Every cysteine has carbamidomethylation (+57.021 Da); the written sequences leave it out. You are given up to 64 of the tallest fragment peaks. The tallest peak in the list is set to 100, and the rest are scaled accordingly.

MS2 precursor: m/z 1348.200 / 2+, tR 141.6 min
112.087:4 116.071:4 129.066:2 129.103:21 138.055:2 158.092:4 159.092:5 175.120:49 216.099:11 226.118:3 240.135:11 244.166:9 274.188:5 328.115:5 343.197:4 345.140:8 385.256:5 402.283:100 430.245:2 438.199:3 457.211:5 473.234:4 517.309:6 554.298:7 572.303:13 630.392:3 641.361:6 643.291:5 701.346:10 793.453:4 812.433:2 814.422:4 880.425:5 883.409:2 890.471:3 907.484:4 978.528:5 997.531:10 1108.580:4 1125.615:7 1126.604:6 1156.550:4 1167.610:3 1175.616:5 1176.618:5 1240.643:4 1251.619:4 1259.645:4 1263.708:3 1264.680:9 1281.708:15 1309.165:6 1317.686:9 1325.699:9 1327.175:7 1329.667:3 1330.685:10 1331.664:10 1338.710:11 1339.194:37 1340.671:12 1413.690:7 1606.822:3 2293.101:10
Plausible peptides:
#1 TNEKVELQELNDRFANYIDKVR with an M+1 precursor | 90%
Molecular formula: C117H188N34O39
Calculated monoisotopic mass: 2693.3773 Da
Matched intensity: 69%
Bond coverage: 17 of 21
Protein: Vimentin (VIM, P08670)
Residues: 101-122
Species: Homo sapiens
Neutral mass: 2694.385 Da (M+1 peak)
Assigned peaks: y1 (175.120) | y2 (274.188) | y3 (402.283) | y4 (517.309) | y5 (630.392) | y6 (793.453) | y7 (907.484) | y8 (978.528) | y9 (1125.615) | y10 (1281.708) | y13 2+ (812.433) | y16 2+ (997.531) | y19 2+ (1175.616) | b2 (216.099) | b3 (345.140) | b4 (473.234) | b5 (572.303) | b6 (701.346) | b7 (814.422) | b12 (1413.690) | b19 (2293.101) | y1-NH3 (158.092) | y3-NH3 (385.256) | y7-NH3 (890.471) | y9-NH3 (1108.580) | y10-H2O (1263.708) | y10-NH3 (1264.680) | y13-NH3 (1606.822) | b3-NH3 (328.115) | b5-H2O (554.298) | b10-NH3 (1167.610) | b21-H2O 2+ (1251.619) | precursor-H2O 2+ (1338.710) | precursor-NH3 2+ (1339.194) | internal DKV (343.197) | imm. R-NH3 (112.087)

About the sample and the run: The sample under study is from Homo sapiens. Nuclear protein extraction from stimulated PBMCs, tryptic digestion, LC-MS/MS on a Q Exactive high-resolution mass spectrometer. Recorded for this sample: material: peripheral blood mononuclear cells; treatment: inflammatory stimulation; extract: nuclear proteins; method: Q Exactive LC-MS/MS. The proteins had been digested by trypsin. The data were collected using HCD fragmentation.